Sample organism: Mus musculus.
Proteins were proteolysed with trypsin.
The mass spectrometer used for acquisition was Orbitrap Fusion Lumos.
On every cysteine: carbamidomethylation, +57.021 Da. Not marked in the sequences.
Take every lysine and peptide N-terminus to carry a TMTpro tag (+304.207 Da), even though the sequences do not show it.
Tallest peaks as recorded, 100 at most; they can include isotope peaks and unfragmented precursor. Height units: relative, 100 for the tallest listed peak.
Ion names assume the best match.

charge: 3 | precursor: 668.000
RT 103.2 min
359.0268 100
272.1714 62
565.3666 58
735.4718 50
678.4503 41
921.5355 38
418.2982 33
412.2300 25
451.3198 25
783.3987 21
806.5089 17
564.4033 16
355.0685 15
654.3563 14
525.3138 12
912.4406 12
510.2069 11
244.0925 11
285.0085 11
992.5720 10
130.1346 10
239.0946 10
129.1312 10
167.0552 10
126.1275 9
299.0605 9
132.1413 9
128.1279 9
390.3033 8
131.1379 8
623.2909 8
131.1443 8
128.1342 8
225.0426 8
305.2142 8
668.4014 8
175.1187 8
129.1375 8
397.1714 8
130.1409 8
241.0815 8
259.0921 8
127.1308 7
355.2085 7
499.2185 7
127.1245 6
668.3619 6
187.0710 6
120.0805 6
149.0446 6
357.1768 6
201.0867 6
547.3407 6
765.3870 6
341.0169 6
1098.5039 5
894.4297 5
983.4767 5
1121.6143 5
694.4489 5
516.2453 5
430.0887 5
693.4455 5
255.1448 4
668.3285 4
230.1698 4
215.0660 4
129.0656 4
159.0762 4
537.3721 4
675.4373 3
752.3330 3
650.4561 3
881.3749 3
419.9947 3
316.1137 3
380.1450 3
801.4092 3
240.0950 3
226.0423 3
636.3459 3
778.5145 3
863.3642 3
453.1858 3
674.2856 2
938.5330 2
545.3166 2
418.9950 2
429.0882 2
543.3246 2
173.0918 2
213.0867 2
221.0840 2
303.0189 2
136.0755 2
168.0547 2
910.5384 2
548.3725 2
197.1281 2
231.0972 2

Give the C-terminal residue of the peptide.
R = arginine.

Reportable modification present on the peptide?
Yes. Present: phosphorylation on T13.

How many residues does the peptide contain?
The peptide is 15 residues long.

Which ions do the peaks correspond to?
120.0805  Imm-F
126.1275  reporter ion
127.1245  reporter ion
127.1308  reporter ion
128.1279  reporter ion
128.1342  reporter ion
129.0656  int. GA
129.1312  reporter ion
129.1375  reporter ion
130.1346  reporter ion
130.1409  reporter ion
131.1379  reporter ion
131.1443  reporter ion
132.1413  reporter ion
159.0762  int. AD-CO
173.0918  int. AE-CO
175.1187  y1
187.0710  int. AD
201.0867  int. AE
231.0972  int. EE-CO
241.0815  int. EE-H2O
244.0925  int. GAD
255.1448  y2-NH3
259.0921  int. EE
272.1714  y2
305.2142  whole tag
316.1137  int. DAE
355.2085  y3-H3PO4
357.1768  int. LGAD
390.3033  a1
412.2300  y4-H3PO4
418.2982  b1
453.1858  y3
510.2069  y4
525.3138  y5-H3PO4
537.3721  a2
565.3666  b2
623.2909  y5
650.4561  a3
654.3563  y6-H3PO4
678.4503  b3
735.4718  b4
752.3330  y6
778.5145  a5
783.3987  y7-H3PO4
806.5089  b5
863.3642  y7-H2O
881.3749  y7
912.4406  y8-H3PO4
921.5355  b6
983.4767  y9-H3PO4
992.5720  b7
1098.5039  y10-H3PO4
1121.6143  b8

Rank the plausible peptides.
IFLGADAEEEIGT[Phospho]PR
Probability: 99%

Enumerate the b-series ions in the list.
b1, b2, b3, b4, b5, b6, b7 and b8.

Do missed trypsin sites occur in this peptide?
No missed cleavages.